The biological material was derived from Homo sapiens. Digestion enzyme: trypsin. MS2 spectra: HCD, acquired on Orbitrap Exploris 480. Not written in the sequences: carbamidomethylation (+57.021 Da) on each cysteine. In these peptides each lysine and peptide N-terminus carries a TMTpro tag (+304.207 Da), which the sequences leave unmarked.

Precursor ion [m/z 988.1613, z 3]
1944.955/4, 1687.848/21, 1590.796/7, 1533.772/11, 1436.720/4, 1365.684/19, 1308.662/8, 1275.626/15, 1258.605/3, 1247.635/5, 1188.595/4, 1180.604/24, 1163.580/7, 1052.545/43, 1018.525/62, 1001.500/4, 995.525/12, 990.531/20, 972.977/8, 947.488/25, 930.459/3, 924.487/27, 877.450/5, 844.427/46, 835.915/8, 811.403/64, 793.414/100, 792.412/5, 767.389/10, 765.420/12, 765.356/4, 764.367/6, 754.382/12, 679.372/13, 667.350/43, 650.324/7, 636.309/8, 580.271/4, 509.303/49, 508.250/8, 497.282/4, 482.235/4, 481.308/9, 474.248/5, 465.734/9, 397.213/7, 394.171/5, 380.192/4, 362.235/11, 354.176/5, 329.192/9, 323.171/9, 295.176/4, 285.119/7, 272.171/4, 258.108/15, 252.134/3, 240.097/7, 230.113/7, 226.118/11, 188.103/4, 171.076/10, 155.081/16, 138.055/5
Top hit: GFP(+15.99)GNPGAP(+15.99)GSPGPAGQQGAIGSP(+15.99)GPAGPR
Confidence: 0.75
Alternatives: another sequence or form, 0.25
Labelled peaks:
272.171 y2+
329.192 y3+
497.282 y5+
667.350 y7+
754.382 y8+
811.403 y9+
924.487 y10+
995.525 y11+
1052.545 y12+
1180.604 y13+
1308.662 y14+
1365.684 y15+
1436.720 y16+
1533.772 y17+
767.389 y17++
1590.796 y18+
1687.848 y19+
844.427 y19++
1944.955 y22+
972.977 y22++
362.235 b1+
509.303 b2+
679.372 b4+
793.414 b5+
947.488 b7+
1018.525 b8+
1188.595 b10+
1275.626 b11+
650.324 y7-NH3+
1163.580 y13-NH3+
835.915 y19-NH3++
930.459 b7-NH3+
1001.500 b8-NH3+
1258.605 b11-NH3+
481.308 a2+
765.420 a5+
990.531 a8+
1247.635 a11+
155.081 PG internal
171.076 P(+15.99)G internal
226.118 PGA internal
240.097 P(+15.99)GS-H2O internal
252.134 PGP internal
258.108 P(+15.99)GS internal
285.119 P(+15.99)GN internal
323.171 PGPA internal
354.176 PAGQ internal
380.192 PGPAG internal
482.235 PAGQQ internal
508.250 PGPAGQ internal